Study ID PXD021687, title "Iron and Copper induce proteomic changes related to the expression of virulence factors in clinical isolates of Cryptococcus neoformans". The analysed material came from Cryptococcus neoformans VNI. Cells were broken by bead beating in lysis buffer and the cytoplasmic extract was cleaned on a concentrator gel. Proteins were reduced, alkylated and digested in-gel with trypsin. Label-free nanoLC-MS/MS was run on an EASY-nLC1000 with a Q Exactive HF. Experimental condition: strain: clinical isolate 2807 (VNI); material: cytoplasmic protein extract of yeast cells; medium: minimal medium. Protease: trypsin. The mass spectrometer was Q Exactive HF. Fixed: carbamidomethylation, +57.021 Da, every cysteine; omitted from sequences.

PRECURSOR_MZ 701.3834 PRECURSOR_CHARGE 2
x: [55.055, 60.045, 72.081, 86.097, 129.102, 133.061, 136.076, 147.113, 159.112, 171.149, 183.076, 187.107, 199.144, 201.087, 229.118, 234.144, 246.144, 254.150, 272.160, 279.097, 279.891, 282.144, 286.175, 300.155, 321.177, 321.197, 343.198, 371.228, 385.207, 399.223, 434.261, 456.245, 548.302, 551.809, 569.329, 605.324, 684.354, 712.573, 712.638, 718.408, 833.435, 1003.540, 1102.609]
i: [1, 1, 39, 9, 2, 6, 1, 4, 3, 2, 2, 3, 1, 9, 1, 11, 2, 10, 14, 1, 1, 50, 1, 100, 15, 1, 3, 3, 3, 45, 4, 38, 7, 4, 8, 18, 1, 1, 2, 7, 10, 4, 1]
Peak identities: 147.113 y1 +K, 234.144 y2 +S, 321.177 y3 +S, 434.261 y4 +L, 548.302 y5 +N, 605.324 y6 +G, 718.408 y7 +L, 833.435 y8 +D, 1003.540 y10 +GI, 1102.609 y11 +V, 551.809 y11²⁺, 201.087 b2 +(ac)-AS, 300.155 b3 +V, 399.223 b4 +V, 456.245 b5 +G, 569.329 b6 +I, 684.354 b7 +D, 129.102 y1-H2O, 183.076 b2-H2O, 282.144 b3-H2O, 272.160 a3, 371.228 a4, 159.112 SV-CO internal, 171.149 VV-CO internal, 187.107 SV internal, 199.144 VV internal, 229.118 ID internal, 286.175 SVV internal, 343.198 SVVG internal, 385.207 VGID internal, 60.045 Imm-S, 72.081 Imm-V, 86.097 Imm-L/I
Possible peptides:
  (ac)-ASVVGIDLGNLSSK, 99%
Modified residues: acetylation on the N-terminus
Share of listed intensity explained: 94%
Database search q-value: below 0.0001
Residues whose order the peaks leave open: A1-S2